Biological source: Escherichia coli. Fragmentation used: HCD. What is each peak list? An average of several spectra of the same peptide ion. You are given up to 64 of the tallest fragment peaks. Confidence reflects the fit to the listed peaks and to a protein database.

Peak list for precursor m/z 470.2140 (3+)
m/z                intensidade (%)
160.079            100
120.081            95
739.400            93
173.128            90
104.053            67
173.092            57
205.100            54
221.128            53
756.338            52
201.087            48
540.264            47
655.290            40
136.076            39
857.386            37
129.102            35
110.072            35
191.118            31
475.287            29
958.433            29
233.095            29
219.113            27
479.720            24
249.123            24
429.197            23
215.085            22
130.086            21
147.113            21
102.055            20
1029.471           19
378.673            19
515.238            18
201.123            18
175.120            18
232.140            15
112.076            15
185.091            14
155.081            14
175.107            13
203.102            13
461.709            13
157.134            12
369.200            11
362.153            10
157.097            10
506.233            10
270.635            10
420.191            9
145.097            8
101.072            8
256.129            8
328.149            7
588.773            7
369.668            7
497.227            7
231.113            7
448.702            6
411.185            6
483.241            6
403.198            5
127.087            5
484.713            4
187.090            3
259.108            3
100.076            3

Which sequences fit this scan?
MTFATTTDGNHGR, probability 0.99

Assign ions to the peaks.
immonium M at 104.053, immonium H at 110.072, immonium F at 120.081, AT-CO internal at 145.097, AT-H2O internal at 155.081, AT internal at 173.092, TT-CO internal at 175.107, y1+ at 175.120, TT-H2O internal at 185.091, FA-CO internal at 191.118, TT internal at 203.102, a2+ at 205.100, b2-H2O+ at 215.085, FA internal at 219.113, TF-CO internal at 221.128, TF-H2O internal at 231.113, y2+ at 232.140, b2+ at 233.095, TF internal at 249.123, y5++ at 270.635, y6++ at 328.149, b3-H2O+ at 362.153, y3+ at 369.200, y7-H2O++ at 369.668, y7++ at 378.673, y8-H2O++ at 420.191, y8++ at 429.197, y9++ at 479.720, y4+ at 483.241, y10-H2O++ at 506.233, y10++ at 515.238, y5+ at 540.264, y11++ at 588.773, y6+ at 655.290, y7+ at 756.338, y8+ at 857.386, y9+ at 958.433, y10+ at 1029.471

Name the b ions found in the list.
b2.

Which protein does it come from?
Diaminopropionate ammonia-lyase (ygeX, P66899), residues 113 to 125.

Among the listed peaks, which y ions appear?
y1, y2, y3, y4, y5, y6, y7, y8, y9, y10 and y11.